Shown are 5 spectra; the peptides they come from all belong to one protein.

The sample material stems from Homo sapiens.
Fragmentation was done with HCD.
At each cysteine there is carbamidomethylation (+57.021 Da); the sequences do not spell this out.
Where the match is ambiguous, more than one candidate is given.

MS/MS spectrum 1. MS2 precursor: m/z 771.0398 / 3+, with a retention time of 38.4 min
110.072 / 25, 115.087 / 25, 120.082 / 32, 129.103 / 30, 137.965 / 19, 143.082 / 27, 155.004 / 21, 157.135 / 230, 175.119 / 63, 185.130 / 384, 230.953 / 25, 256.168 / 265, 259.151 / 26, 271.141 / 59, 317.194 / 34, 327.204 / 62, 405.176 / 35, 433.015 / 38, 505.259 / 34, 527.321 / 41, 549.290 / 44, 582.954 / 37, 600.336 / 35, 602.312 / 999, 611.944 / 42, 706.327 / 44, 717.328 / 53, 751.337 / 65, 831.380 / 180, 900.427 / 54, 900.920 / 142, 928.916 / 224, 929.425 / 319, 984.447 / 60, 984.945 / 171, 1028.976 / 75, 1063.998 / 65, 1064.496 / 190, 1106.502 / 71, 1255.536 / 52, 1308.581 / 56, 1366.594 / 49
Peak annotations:
y1 175.119
y3 317.194
y5 505.259
y6 602.312
y7 717.328
y8 831.380
y10 1106.502
y12 1308.581
y17++ 900.427
y18++ 928.916
y21++ 1063.998
b2 185.130
b3 256.168
b4 327.204
y19-NH3++ 984.447
a2 157.135
int. AA-CO 115.087
int. AA 143.082
int. AAQ 271.141
imm H 110.072
imm F 120.082
y18++ iso1 929.425
Call: LAAAQGPSGHLSDFQNDPGMAAR, probability 99%

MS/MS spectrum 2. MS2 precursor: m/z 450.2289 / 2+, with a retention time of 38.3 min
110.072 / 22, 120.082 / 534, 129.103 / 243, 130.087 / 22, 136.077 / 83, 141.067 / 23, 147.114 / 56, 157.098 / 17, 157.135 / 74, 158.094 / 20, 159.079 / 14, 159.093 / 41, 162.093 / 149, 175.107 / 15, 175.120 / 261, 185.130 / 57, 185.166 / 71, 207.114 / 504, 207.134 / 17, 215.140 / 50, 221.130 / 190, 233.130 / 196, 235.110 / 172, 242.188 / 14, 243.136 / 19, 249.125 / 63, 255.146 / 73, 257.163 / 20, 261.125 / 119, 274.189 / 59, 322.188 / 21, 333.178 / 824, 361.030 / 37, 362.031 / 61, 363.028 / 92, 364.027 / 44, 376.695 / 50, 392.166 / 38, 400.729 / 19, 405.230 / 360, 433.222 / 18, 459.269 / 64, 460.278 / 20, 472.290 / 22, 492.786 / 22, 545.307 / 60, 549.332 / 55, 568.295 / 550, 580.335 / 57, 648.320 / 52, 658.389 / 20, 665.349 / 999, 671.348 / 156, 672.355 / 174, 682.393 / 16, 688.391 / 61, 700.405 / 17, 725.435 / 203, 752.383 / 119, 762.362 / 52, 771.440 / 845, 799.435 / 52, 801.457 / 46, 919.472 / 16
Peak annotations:
y1 175.120
y2 274.189
y3 405.230
y4 568.295
y5 665.349
y5++ 333.178
y6 752.383
y6++ 376.695
b2 235.110
y1-NH3 158.094
y2-NH3 257.163
y5-NH3 648.320
a2 207.114
int. PY-CO 233.130
int. PY 261.125
int. PYM 392.166
imm F 120.082
imm Y 136.077
Call: FSPYMVR, probability 99%

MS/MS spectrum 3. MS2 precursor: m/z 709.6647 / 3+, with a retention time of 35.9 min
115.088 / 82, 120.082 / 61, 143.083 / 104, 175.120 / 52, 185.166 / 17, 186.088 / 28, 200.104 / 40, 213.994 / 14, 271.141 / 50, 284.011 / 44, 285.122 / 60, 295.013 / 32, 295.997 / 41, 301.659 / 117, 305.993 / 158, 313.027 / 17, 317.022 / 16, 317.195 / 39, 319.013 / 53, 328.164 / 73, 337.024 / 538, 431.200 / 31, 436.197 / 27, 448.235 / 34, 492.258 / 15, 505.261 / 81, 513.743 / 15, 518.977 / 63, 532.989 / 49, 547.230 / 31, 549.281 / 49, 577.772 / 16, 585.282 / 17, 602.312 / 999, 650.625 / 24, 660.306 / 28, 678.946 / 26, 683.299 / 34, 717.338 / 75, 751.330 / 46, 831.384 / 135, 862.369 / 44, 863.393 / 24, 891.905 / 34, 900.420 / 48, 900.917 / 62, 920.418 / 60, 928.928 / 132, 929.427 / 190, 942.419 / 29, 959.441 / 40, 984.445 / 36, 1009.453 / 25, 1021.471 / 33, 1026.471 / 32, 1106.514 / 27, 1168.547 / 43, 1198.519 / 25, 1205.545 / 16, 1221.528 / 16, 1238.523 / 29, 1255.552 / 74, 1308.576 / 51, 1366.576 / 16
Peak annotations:
y1 175.120
y3 317.195
y4 448.235
y5 505.261
y6 602.312
y6++ 301.659
y7 717.338
y8 831.384
y9 959.441
y10 1106.514
y12 1308.576
y17++ 900.420
y18++ 928.928
b2 143.083
b3 271.141
b4 328.164
b11 1021.471
b12 1168.547
y6-NH3 585.282
y9-NH3 942.419
y17-NH3++ 891.905
y18-NH3++ 920.418
y19-NH3++ 984.445
a2 115.088
int. QG 186.088
int. AQ 200.104
int. PSGHL 492.258
imm F 120.082
y17++ iso1 900.917
y18++ iso1 929.427
Call: AAQGPSGHLSDFQNDPGMAAR, probability 99%

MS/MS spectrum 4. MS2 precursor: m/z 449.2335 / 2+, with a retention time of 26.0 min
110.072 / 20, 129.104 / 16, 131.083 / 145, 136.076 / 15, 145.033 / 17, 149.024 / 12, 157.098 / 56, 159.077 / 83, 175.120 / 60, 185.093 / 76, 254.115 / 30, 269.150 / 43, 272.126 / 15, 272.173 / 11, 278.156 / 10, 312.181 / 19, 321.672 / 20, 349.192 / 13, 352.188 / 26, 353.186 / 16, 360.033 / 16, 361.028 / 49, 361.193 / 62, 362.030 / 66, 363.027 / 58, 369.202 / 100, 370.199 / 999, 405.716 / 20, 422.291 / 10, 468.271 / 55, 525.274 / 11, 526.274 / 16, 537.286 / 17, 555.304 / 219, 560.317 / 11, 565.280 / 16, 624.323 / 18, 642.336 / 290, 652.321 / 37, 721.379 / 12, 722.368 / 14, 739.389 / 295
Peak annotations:
y1 175.120
y2 312.181
y3 369.202
y4 468.271
y5 555.304
y5++ 278.156
y6 642.336
y6++ 321.672
y7 739.389
y7++ 370.199
y8++ 405.716
b2 159.077
y5-H2O++ 269.150
y6-H2O 624.323
y7-H2O 721.379
y7-NH3 722.368
y7-H2O++ 361.193
a2 131.083
int. VG-CO 129.104
int. VG 157.098
int. PS 185.093
int. PSS-H2O 254.115
int. PSS 272.126
int. PSSVGH 565.280
imm H 110.072
Call: SAPSSVGHR, probability 99%

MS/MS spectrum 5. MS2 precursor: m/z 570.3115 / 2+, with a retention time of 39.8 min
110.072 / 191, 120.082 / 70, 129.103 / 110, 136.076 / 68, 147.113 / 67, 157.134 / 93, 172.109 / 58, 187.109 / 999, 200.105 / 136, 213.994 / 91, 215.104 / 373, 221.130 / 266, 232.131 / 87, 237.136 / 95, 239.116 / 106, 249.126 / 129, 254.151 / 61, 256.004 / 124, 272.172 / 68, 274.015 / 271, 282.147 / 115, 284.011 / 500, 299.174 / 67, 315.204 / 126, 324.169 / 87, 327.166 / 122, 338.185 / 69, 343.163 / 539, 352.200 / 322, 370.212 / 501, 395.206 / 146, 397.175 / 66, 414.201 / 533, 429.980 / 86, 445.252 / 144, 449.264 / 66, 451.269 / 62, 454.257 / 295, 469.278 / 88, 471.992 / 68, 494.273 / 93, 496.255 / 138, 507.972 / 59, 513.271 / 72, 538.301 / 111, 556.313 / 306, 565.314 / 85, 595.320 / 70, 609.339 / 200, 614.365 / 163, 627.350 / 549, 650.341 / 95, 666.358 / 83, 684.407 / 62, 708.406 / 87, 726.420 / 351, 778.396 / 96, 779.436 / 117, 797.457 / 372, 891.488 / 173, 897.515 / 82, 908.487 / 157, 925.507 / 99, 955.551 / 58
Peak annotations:
y3 370.212
y4 469.278
y5 556.313
y6 627.350
y7 726.420
y8 797.457
y9 925.507
b2 215.104
b3 343.163
b4 414.201
b5 513.271
y3-H2O 352.200
y4-H2O 451.269
y5-H2O 538.301
y6-H2O 609.339
y7-H2O 708.406
y9-NH3 908.487
y9-H2O++ 454.257
b4-NH3 397.175
a2 187.109
int. QA-CO 172.109
int. QA 200.105
int. VH 237.136
int. HT 239.116
int. VQA 299.174
int. SVH 324.169
int. VHT 338.185
int. ASVH 395.206
imm H 110.072
Call: DVQAVASVHTL, probability 99%

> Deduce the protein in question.
Probable G-protein coupled receptor 156 (GPR156, Q8NFN8).

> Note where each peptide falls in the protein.
DVQAVASVHTL (409-419), LAAAQGPSGHLSDFQNDPGMAAR (419-441), AAQGPSGHLSDFQNDPGMAAR (421-441), FSPYMVR (594-600), SAPSSVGHR (615-623).

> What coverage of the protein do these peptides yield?
They account for 49 of the protein's 814 residues (6%).